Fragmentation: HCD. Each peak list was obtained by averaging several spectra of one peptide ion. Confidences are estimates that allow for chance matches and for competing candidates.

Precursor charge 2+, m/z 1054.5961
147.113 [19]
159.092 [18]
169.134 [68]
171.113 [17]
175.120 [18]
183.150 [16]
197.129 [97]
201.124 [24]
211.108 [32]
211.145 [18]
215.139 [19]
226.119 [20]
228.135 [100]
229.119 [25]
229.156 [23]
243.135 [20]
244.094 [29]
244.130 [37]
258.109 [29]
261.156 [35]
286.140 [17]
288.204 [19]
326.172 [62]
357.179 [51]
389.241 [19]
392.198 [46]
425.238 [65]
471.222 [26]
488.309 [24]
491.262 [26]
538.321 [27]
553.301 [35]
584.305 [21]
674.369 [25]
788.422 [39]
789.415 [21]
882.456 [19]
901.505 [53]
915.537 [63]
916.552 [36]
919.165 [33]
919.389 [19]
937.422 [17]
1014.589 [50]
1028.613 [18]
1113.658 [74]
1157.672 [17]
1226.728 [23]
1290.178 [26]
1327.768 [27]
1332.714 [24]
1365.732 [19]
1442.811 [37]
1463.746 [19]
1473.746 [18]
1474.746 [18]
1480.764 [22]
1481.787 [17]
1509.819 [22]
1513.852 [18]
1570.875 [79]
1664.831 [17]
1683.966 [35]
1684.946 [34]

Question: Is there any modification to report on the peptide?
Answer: Negative.

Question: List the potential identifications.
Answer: DLPVLGADTIVILNGEVLEK
Conf.: near certain
Close rivals: none close

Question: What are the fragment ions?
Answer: 1570.88 (y15) | 1113.66 (y10) | 425.24 (b4) | 326.17 (b3) | 901.51 (y8) | 357.18 (int LGAD) | 1014.59 (y9) | 788.42 (y7) | 1442.81 (y13) | 1683.97 (y16) | 553.30 (int PVLGAD) | 1684.95 (y16 isotope) | 211.11 (b2-H2O) | 244.09 (int GAD) | 1327.77 (y12) | 538.32 (b5) | 674.37 (y6) | 229.12 (b2) | 201.12 (a2) | 488.31 (y4) | 1226.73 (y11) | 789.42 (y7 isotope) | 389.24 (y3) | 147.11 (y1) | 882.46 (b9) | 1513.85 (y14) | 286.14 (int GEV)

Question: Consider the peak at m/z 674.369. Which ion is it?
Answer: m/z 674.369 represents y6, namely the last 6 residues (GEVLEK), charge 1+.

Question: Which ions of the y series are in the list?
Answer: y1, y3, y4, y6, y7, y8, y9, y10, y11, y12, y13, y14, y15 and y16.

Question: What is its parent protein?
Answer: dTTP/UTP pyrophosphatase (yhdE, P25536), residues 63 to 82.